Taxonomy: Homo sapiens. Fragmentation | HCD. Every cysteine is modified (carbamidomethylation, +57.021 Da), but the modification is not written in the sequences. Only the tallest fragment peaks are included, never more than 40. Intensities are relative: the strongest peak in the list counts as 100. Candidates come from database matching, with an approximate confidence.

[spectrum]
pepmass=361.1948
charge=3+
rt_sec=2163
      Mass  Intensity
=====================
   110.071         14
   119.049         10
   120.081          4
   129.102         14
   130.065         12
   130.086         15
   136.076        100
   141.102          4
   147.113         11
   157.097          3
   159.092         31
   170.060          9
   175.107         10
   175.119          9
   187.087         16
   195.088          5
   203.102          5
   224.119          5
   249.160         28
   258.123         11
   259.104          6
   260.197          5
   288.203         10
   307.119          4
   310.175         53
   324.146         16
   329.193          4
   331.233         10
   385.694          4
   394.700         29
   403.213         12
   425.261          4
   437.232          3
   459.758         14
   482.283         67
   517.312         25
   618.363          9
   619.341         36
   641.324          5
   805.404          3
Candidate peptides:
#1 YLWHGHLR (prob. 99%)
PTMs: none
Chemical formula: C52H72N16O10
Calculated monoisotopic mass: 1080.5617 Da
Precursor mass error: +0.8 ppm
Matched intensity: 68%
Backbone bonds with an ion: 7 of 7
Protein: Ribitol-5-phosphate transferase FKTN (FKTN, O75072)
Species: Homo sapiens
Order not shown by the fragments: none
Fragment ions: 175.12 = y(1); 288.20 = y(2); 425.26 = y(3); 482.28 = y(4); 619.34 = y(5); 310.18 = y(5)^2; 403.21 = y(6)^2; 459.76 = y(7)^2; 394.70 = y(6)-NH3^2; 249.16 = a(2); 195.09 = int. HG; 324.15 = int. WH; 437.23 = int. LWH; 110.07 = H immonium; 136.08 = Y immonium; 159.09 = W immonium